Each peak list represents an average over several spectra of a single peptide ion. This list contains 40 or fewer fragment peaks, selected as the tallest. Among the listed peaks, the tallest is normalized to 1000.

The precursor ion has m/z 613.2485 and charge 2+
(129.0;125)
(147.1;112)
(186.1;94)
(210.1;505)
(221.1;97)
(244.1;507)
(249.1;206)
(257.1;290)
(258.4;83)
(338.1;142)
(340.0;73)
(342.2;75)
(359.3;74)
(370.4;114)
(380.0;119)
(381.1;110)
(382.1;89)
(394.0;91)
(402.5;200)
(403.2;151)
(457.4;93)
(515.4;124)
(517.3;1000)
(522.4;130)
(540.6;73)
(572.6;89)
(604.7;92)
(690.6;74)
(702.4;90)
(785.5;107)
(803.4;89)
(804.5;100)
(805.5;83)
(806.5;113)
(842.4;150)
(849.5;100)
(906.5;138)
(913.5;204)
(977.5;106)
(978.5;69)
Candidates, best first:
1) M[Oxidation]TAGM[Oxidation]SSM[Oxidation]SFK [90%]
Mods: oxidation on M1, oxidation on M5 and oxidation on M8
Chemical formula: C48H80N12O19S3
Theoretical neutral mass: 1224.4825 Da
Matched intensity: 18%
Bond coverage: 5 of 10
Order not fixed by the main ion series: M1-T2, S6-F10
Assigned peaks: 129.0 -> y1-H2O | 147.1 -> y1 | 221.1 -> a2 | 249.1 -> b2 | 359.3 -> b4-H2O | 702.4 -> y6 | 849.5 -> y7 | 906.5 -> y8 | 977.5 -> y9 | 978.5 -> y9+i

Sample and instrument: Organism: Zea mays. Which fragmentation method? HCD. Low-resolution MS/MS; allow 0.5 m/z on fragment masses.